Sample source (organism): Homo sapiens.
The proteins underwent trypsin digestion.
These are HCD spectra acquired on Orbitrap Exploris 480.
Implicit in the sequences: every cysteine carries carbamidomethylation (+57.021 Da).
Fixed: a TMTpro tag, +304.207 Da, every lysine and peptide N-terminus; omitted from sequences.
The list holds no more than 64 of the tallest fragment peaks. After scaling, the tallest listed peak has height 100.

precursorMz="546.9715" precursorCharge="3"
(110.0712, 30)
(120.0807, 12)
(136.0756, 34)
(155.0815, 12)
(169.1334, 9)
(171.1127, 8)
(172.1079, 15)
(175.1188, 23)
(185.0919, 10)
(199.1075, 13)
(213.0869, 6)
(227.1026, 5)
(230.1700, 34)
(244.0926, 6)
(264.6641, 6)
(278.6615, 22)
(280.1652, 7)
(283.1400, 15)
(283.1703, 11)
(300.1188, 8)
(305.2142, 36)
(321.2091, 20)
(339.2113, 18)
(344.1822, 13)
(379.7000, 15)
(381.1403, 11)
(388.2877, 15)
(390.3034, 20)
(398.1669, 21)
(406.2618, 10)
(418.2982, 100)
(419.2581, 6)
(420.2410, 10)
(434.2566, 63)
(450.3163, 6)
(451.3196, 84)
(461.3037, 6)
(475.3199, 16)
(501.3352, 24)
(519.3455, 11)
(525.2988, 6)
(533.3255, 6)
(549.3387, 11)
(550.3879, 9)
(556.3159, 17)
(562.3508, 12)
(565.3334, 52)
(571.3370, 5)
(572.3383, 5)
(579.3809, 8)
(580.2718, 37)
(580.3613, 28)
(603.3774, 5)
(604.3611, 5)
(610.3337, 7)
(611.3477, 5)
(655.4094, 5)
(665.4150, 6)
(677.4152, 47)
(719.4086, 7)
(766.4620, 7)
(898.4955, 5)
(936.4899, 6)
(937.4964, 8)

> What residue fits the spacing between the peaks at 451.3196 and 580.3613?
For a gap of 129.0417, the match is glutamate (E), with residue mass 129.0426.

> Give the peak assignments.
418.2982 -> b1 | 451.3196 -> y1 | 565.3334 -> b2 | 677.4152 -> y3 | 305.2142 -> cleaved tag | 580.3613 -> y2 | 501.3352 -> b2-64 | 398.1669 -> int. PGQD | 390.3034 -> a1 | 339.2113 -> y3(2+) | 283.1400 -> int. PGQ | 562.3508 -> y2-18 | 719.4086 -> b4 | 655.4094 -> b4-64 | 898.4955 -> b6-64

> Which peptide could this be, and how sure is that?
LM[Oxidation]PGQDPEK
Match confidence: 0.99